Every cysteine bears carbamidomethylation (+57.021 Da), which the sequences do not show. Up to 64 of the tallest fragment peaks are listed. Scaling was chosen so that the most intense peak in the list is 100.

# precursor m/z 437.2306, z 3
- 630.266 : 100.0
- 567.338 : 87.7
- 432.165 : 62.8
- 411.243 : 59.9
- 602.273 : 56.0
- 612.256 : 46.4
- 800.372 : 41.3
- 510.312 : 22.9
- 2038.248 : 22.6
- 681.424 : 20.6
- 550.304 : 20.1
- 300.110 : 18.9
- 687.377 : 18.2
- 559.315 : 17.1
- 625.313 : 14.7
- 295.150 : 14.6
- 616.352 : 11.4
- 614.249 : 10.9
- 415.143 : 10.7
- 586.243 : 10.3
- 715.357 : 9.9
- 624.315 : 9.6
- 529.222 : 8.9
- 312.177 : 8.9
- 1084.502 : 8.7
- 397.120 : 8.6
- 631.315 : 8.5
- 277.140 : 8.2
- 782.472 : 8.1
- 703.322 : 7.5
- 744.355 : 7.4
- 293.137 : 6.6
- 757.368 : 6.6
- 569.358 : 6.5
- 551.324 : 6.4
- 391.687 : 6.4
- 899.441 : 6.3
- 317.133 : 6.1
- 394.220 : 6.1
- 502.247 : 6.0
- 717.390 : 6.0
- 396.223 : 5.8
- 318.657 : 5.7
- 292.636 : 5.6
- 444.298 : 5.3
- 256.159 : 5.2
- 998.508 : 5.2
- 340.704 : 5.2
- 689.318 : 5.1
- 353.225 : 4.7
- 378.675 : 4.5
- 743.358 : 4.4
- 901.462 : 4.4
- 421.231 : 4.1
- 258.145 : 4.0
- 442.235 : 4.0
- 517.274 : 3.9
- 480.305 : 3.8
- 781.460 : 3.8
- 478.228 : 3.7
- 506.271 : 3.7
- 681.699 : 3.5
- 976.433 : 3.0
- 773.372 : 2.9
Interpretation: CRDPTLGVVHR
Confidence: confident
Formula: C54H92N20O16S
Calculated mass: 1308.6721 Da
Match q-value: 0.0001
Source protein: SPARC-related modular calcium-binding protein 1 (SMOC1, Q9H4F8)
Position in protein: 74-84
Protein's organism: Homo sapiens
Ions assigned: {"630.266": "b5", "567.338": "y5", "432.165": "b3", "411.243": "y3", "602.273": "a5", "612.256": "b5-H2O", "800.372": "b7", "510.312": "y4", "550.304": "y5-NH3", "300.110": "b2-NH3", "295.150": "y2-NH3", "415.143": "b3-NH3", "715.357": "a6", "529.222": "b4", "312.177": "y2", "391.687": "b7-H2O(2+)", "899.441": "b8", "317.133": "b2", "394.220": "y3-NH3", "998.508": "b9", "743.358": "b6", "781.460": "y7"}

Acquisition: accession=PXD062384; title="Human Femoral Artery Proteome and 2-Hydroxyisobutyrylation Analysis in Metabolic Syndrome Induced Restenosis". Sample: Homo sapiens. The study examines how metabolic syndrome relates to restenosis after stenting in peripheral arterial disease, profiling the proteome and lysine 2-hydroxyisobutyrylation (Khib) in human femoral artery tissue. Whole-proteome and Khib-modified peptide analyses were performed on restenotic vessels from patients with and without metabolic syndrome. The protein sample was treated with trypsin for digestion. Spectrometer: timsTOF Pro. Fragment m/z values are singly charged equivalents where a charge could be assigned, and as recorded otherwise.